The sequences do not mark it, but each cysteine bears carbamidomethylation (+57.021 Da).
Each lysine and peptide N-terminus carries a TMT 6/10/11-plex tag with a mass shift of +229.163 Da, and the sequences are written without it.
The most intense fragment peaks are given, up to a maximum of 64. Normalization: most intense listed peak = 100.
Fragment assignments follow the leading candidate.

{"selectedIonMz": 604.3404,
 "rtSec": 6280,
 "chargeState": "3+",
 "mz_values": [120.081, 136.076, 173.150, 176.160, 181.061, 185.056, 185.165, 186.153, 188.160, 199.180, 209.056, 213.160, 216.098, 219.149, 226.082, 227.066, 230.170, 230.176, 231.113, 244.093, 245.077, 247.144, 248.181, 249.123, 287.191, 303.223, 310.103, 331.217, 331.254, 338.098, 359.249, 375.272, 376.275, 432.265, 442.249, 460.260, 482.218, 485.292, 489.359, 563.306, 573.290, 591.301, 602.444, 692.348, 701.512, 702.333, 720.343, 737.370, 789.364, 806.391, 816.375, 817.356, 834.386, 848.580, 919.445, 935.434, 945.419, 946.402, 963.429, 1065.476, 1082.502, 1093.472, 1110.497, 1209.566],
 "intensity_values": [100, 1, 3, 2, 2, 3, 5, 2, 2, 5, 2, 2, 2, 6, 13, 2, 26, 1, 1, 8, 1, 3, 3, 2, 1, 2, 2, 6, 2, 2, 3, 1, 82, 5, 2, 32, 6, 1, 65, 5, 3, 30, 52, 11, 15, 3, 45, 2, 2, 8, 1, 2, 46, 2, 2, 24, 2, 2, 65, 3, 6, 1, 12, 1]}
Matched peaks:
ion	m/z
y1	376.275
y2	489.359
y3	602.444
y4	701.512
y5	848.580
b1	331.217
b2	460.260
b3	591.301
b4	720.343
b5	834.386
b6	963.429
b7	1110.497
b8	1209.566
y1-NH3	359.249
b2-H2O	442.249
b3-H2O	573.290
b4-H2O	702.333
b5-H2O	816.375
b5-NH3	817.356
b6-H2O	945.419
b6-NH3	946.402
b7-NH3	1093.472
a1	303.223
a2	432.265
a3	563.306
a4	692.348
a5	806.391
a6	935.434
a7	1082.502
internal VL-CO	185.165
internal VL	213.160
internal EN-CO	216.098
internal FV-CO	219.149
internal EN-H2O	226.082
internal EN	244.093
internal FV	247.144
Imm-F	120.081
cleaved tag	230.170
Peptide: TEMENEFVLIK [firm, 99%]
Formula: C76[13C]8H137N15[15N]2O24S
Mass error: +2.3 ppm
Intensity explained: 93%
Bond coverage: 10 of 10
Protein match: Keratin, type II cytoskeletal 8 (KRT8, P05787)
Residues: 187-197
Taxon: Homo sapiens
Precursor neutral mass: 1809.999 Da

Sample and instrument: The biological material was derived from Homo sapiens. The sample: run type: fraction series; material: cells; fraction: 4. Digestion: trypsin. The instrument was Q Exactive HF, and the fragmentation method was HCD.